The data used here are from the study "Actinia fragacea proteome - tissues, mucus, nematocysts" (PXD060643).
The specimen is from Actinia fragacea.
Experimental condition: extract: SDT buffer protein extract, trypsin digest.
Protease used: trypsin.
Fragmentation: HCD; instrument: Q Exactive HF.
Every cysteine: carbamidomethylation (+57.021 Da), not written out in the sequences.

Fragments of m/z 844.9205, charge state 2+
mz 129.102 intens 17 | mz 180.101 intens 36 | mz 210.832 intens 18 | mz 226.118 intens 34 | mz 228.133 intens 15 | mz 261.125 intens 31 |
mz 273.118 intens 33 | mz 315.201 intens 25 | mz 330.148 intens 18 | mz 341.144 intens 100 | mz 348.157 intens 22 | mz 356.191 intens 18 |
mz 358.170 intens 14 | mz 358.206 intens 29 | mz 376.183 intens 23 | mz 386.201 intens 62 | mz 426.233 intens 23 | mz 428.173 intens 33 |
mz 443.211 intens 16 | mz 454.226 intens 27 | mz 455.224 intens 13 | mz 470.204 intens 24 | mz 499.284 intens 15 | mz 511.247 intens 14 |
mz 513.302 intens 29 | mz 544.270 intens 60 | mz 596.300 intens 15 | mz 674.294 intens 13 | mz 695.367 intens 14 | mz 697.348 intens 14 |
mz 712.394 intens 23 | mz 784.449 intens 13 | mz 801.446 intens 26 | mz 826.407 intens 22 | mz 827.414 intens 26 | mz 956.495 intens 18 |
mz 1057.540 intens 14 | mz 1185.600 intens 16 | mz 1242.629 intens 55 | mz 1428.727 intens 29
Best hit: IM[+15.9949]SVGGATGDGTLPTPAK
Assignment confidence: good, 90%
Mass error: -11.0 ppm
Intensity explained: 27%
Bonds covered: 9 of 17
Neutral mass: 1687.826 Da
Peptide ends: one end was not made by the enzyme
Order not shown by the fragments: I1-M2, G6-A7, G9-D10, G11-L13, P14-T15, P16-K18
Fragment assignments: 129.102 y1-H2O, 261.125 b2, 315.201 y3, 330.148 b3-H2O, 348.157 b3, 513.302 y5, 784.449 y8, 956.495 y10, 1057.540 y11, 1185.600 y13, 1242.629 y14, 1428.727 y16